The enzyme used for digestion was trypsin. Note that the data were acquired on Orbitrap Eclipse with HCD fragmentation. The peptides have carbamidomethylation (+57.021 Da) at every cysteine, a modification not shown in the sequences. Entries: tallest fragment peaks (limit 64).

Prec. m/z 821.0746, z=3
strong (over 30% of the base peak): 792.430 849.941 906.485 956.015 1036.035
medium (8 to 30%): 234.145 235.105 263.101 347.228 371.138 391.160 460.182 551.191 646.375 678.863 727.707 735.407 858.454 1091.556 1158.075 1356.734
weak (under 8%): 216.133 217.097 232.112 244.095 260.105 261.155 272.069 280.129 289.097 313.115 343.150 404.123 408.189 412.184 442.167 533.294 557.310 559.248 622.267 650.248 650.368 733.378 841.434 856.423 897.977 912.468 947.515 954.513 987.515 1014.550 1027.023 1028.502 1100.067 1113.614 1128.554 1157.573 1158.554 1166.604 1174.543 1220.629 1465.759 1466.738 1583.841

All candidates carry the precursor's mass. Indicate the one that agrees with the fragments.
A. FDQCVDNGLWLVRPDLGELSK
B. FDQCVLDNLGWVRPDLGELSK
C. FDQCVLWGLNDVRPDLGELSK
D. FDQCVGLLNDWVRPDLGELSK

Which one? B, FDQCVLDNLGWVRPDLGELSK.

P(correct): 0.99
Assignments: y2-H2O (216.133) | int CV-CO (232.112) | y2 (234.145) | a2 (235.105) | int DQ (244.095) | int CV (260.105) | b2 (263.101) | int QC (289.097) | y3 (347.228) | b3 (391.160) | int DQC (404.123) | y5 (533.294) | b4 (551.191) | y10²⁺ (557.310) | a5 (622.267) | y6 (646.375) | b5 (650.248) | y12²⁺ (678.863) | y13²⁺ (735.407) | y14²⁺ (792.430) | y8-NH3 (841.434) | y15²⁺ (849.941) | y8 (858.454) | y16-NH3²⁺ (897.977) | y16²⁺ (906.485) | y17-NH3²⁺ (947.515) | y17²⁺ (956.015) | y9 (1014.550) | y18-H2O²⁺ (1027.023) | y18²⁺ (1036.035) | y19-NH3²⁺ (1091.556) | y19²⁺ (1100.067) | y10 (1113.614) | y20²⁺ (1157.573) | b20²⁺ (1158.075) | y12 (1356.734) | y14 (1583.841)